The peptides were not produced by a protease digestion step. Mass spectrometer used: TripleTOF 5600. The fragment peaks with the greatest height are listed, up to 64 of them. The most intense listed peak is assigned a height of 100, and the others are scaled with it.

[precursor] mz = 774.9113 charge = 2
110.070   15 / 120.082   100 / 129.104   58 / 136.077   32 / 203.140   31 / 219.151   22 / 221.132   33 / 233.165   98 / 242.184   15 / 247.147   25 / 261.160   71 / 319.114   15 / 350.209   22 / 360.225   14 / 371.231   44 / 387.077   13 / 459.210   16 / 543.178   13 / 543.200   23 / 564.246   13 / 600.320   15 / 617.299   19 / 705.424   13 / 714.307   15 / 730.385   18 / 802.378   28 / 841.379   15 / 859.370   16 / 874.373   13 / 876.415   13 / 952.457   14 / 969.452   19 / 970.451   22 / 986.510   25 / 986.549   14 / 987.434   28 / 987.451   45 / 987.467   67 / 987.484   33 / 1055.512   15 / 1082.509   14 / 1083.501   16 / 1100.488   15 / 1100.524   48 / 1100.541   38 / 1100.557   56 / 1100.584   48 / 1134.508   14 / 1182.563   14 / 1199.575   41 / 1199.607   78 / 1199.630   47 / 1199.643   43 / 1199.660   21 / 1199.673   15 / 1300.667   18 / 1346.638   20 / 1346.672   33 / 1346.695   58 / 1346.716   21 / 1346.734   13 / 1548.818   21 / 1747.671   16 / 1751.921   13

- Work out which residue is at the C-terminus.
  Residue: alanine (A).

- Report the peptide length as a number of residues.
  Length: 14 residues.

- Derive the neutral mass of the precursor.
  It is 1547.808 Da, since (m/z − 1.00728) × 2 gives that value.

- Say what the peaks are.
  203.140: y_2
350.209: y_3
242.184: b_2
371.231: b_3
617.299: b_5
802.378: b_7
987.451: b_9
1100.541: b_10
1199.607: b_11
600.320: b_11++
1346.672: b_12
730.385: b_13++
714.307: b_6-NH3
841.379: b_8-H2O
969.452: b_9-H2O
1083.501: b_10-NH3
1182.563: b_11-NH3
1548.818: p
120.082: immonium F
970.451: b_9-H2O isotope

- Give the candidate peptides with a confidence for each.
  1. LKEMDNAGQLVFLA (confidence 0.99)

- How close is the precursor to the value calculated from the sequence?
  m/z (calc) = 774.9082; error = +4.1 ppm.

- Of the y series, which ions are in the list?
  y2 and y3.

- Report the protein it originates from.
  Palmitoyl-protein thioesterase 1 (PPT1, P50897), residues 271 to 284.

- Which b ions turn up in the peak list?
  b2, b3, b5, b7, b9, b10, b11, b12 and b13.